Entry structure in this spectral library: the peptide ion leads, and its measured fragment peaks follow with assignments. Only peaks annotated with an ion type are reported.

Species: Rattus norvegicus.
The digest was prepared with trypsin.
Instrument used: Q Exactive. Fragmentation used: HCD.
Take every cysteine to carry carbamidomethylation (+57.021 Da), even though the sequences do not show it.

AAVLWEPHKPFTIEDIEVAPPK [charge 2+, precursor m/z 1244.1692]
(147.112 40) = y(1)
(169.097 19) = internal-AP
(226.155 23) = y(2)-H2O
(235.120 91) = internal-PH
(242.149 133) = b(3)
(244.166 171) = y(2)
(266.161 43) = internal-HK
(300.171 19) = internal-LW
(323.207 46) = y(3)-H2O
(341.218 1000) = y(3)
(355.231 68) = b(4)
(363.215 147) = internal-PHK
(412.255 146) = y(4)
(511.324 23) = y(5)
(541.311 40) = b(5)
(670.353 55) = b(6)
(703.330 14) = internal-PFTIED
(753.445 39) = y(7)
(867.938 16) = b(15)^2
(909.496 29) = y(16)^2
(1032.560 158) = b(9)
(1065.528 19) = b(19)-NH3^2
(1455.773 184) = y(13)
(1583.866 25) = y(14)
(1720.919 21) = y(15)
(1734.889 35) = b(15)
(1817.985 101) = y(16)
(1847.943 15) = b(16)
(1976.983 25) = b(17)
(2076.061 50) = b(18)
(2147.089 247) = b(19)
Posterior probability: 99%

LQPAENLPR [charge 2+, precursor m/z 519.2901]
(158.092 111) = y(1)-NH3
(175.119 823) = y(1)
(225.123 103) = b(2)-NH3
(242.150 165) = b(2)
(398.717 87) = y(7)^2
(499.295 86) = y(4)
(628.337 97) = y(5)
(699.382 125) = y(6)
(796.431 1000) = y(7)
(907.452 55) = y(8)-NH3
Posterior probability: 98%